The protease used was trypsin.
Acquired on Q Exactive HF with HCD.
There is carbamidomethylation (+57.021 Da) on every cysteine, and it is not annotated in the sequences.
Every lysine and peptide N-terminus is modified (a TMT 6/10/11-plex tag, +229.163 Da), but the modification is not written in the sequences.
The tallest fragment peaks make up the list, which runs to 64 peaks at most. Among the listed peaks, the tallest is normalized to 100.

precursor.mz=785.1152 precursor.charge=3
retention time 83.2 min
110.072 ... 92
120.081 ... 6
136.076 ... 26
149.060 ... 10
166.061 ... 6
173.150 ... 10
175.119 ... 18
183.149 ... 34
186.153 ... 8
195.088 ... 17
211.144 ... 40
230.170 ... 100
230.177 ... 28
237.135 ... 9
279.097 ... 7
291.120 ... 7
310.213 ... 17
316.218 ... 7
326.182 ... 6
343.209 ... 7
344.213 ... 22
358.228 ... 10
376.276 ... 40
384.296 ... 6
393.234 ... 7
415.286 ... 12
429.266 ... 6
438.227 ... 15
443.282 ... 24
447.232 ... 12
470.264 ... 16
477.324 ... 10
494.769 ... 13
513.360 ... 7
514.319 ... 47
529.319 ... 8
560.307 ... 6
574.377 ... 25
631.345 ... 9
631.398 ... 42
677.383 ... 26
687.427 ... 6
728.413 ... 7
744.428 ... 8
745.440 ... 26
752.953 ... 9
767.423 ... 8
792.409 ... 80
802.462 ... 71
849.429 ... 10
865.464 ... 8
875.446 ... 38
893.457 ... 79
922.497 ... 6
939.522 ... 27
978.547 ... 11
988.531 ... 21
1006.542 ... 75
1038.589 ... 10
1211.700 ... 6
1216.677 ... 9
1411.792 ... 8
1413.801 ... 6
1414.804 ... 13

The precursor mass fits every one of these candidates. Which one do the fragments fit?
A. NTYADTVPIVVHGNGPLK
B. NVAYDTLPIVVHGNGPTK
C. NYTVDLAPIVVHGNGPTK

NVAYDTLPIVVHGNGPTK (B). The b and y ions that match come to 2 for A, 18 for B and 13 for C.

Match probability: 0.99
Fragment ions:
imm. H	110.072
imm. Y	136.076
internal LP-CO	183.149
internal HG	195.088
internal LP	211.144
tag ion	230.170
internal VH	237.135
internal YD	279.097
internal PIV	310.213
a1	316.218
b1	344.213
y1	376.276
a2	415.286
b2	443.282
y7 2+	470.264
y2	477.324
b3	514.319
y3	574.377
y4	631.398
b4	677.383
y5-NH3	728.413
y5	745.440
b5	792.409
y6	802.462
a6	865.464
b6-H2O	875.446
b6	893.457
y7-NH3	922.497
y7	939.522
a7	978.547
b7-H2O	988.531
b7	1006.542
y8	1038.589
b9	1216.677
b11	1414.804